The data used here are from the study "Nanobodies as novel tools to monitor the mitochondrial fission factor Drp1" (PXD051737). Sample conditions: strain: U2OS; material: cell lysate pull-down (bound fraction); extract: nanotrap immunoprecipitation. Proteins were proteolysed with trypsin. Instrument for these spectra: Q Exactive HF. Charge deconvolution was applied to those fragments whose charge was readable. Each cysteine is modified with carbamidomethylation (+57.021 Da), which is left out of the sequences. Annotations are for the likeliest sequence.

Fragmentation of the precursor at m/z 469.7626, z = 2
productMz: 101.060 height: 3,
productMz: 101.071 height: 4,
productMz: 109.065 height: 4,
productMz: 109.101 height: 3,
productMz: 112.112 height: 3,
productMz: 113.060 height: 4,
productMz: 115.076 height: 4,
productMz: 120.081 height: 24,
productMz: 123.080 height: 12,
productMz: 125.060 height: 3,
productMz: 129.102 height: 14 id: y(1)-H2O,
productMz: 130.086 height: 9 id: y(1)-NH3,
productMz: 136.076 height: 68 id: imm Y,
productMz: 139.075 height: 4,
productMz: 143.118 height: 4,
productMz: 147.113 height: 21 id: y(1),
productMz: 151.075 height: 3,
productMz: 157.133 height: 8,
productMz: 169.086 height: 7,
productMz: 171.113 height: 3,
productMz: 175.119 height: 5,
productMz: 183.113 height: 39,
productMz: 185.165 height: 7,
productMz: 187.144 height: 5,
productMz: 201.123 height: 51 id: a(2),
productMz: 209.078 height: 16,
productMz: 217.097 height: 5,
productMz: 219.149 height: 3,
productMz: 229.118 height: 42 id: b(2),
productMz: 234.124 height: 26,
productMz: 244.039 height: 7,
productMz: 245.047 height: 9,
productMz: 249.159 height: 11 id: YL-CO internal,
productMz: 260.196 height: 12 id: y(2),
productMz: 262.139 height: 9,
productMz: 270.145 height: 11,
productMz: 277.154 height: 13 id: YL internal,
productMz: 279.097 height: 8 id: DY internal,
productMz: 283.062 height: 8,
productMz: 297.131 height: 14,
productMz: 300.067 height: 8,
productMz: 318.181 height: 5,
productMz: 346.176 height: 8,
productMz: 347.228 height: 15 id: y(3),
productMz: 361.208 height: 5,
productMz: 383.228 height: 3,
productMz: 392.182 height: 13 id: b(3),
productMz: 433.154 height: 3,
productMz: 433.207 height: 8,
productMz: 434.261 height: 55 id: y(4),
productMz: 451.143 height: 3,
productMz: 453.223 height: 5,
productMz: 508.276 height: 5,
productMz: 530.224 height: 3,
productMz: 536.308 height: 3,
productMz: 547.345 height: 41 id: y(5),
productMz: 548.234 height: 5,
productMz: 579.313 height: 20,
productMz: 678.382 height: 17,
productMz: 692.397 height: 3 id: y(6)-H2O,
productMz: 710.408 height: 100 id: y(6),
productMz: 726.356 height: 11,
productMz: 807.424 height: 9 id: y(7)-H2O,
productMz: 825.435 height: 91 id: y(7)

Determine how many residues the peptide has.
Residue count: 8.

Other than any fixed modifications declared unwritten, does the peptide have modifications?
No modifications to list.

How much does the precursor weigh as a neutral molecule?
Taking the proton mass 1.00728 off the m/z and then multiplying by 2 gives 937.511 Da.

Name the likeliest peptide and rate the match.
LDYLSSLK - 99%

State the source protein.
Amino acid transporter heavy chain SLC3A2 (SLC3A2, P08195), residues 248 to 255.